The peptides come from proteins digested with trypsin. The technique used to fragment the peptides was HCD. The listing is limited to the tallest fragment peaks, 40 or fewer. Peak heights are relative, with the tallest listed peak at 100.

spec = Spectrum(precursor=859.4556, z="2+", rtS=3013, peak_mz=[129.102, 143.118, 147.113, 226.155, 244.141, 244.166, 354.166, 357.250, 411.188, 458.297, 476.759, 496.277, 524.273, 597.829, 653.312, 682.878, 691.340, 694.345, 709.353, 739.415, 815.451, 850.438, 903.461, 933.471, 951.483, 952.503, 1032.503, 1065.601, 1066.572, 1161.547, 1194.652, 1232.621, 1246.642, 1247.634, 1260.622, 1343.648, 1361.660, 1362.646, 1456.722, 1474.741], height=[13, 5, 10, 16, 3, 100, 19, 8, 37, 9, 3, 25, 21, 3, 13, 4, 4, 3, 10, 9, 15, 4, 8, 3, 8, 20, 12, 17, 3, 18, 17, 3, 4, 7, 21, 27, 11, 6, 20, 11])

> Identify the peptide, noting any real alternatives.
1) [-17.0265]-QELGIELHEEVTLPK - 99%

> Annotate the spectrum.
{"129.102": "y1-H2O", "147.113": "y1", "226.155": "y2-H2O", "244.166": "y2", "354.166": "b3", "357.250": "y3", "411.188": "b4", "458.297": "y4", "476.759": "y8^2+", "496.277": "a5", "524.273": "b5", "597.829": "y10^2+", "653.312": "b6", "682.878": "y12^2+", "739.415": "y13^2+", "815.451": "y7", "850.438": "parent-H2O^2+", "903.461": "b8", "952.503": "y8", "1032.503": "b9", "1065.601": "y9", "1161.547": "b10", "1194.652": "y10", "1232.621": "a11", "1260.622": "b11", "1343.648": "b12-H2O", "1361.660": "b12", "1456.722": "b13-H2O", "1474.741": "b13"}

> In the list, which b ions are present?
b3, b4, b5, b6, b8, b9, b10, b11, b12 and b13.

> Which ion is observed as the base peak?
Identity of m/z 244.166: y2 - the last 2 residues (PK), charge 1+.

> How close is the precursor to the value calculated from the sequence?
m/z calculated: 859.4540. Resulting error: +1.9 ppm.

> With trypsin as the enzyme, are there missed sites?
No site was missed.